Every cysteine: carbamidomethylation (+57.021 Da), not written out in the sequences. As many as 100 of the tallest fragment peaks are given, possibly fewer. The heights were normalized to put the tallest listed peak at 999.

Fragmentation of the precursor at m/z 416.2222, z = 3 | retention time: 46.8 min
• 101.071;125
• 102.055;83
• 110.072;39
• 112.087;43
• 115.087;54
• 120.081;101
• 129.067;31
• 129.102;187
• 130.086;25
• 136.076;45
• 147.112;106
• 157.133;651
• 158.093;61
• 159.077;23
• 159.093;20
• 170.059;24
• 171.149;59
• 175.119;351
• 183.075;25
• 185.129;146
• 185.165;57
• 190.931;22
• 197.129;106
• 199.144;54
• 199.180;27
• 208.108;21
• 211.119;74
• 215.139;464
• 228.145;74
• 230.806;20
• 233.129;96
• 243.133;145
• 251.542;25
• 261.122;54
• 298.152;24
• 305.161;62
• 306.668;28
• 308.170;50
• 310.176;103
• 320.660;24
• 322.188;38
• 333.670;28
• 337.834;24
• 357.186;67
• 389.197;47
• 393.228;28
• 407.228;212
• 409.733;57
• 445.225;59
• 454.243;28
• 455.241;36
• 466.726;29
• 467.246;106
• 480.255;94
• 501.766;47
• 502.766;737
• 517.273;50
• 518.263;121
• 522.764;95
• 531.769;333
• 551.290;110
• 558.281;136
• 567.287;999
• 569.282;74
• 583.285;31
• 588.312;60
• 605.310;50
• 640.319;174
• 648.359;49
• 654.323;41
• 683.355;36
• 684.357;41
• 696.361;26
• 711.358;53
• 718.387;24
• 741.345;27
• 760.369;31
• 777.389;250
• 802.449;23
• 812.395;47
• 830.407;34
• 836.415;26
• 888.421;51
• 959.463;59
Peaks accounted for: 175.12 -> y1 +R, 322.19 -> y2 +F, 393.23 -> y3 +A, 480.26 -> y4 +S, 551.29 -> y5 +A, 777.39 -> y7 +PE, 389.20 -> y7++, 467.25 -> y8++ +R, 502.77 -> y9++ +A, 567.29 -> y10++ +E, 243.13 -> b2 +IE, 696.36 -> b6, 158.09 -> y1-NH3, 305.16 -> y2-NH3, 760.37 -> y7-NH3, 558.28 -> y10-H2O++, 836.42 -> b8-H2O, 454.24 -> b9-H2O++, 215.14 -> a2, 159.08 -> int(AS), 228.15 -> int(AR), 357.19 -> int(EAR), 102.06 -> imm. E, 112.09 -> imm. R-NH3, 120.08 -> imm. F
Top candidate: IEARPEASAFR (99%)
Modified residues: none
Theoretical neutral mass: 1245.6466 Da
Matched intensity: 49%
Cleavages seen: 9 of 10
Neutral mass: 1245.645 Da
Looks chimeric with: AVHFNAAQPYK, 3+, precursor 415.88. Ions: 147.11 -> y1, 308.17 -> b3, 310.18 -> y2, 407.23 -> y3, 455.24 -> b4, 569.28 -> b5, 640.32 -> b6, 711.36 -> b7

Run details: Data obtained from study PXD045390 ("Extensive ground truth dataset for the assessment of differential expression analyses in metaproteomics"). Digestion protease: trypsin. Fragmentation by HCD; spectra measured on Orbitrap Exploris 480.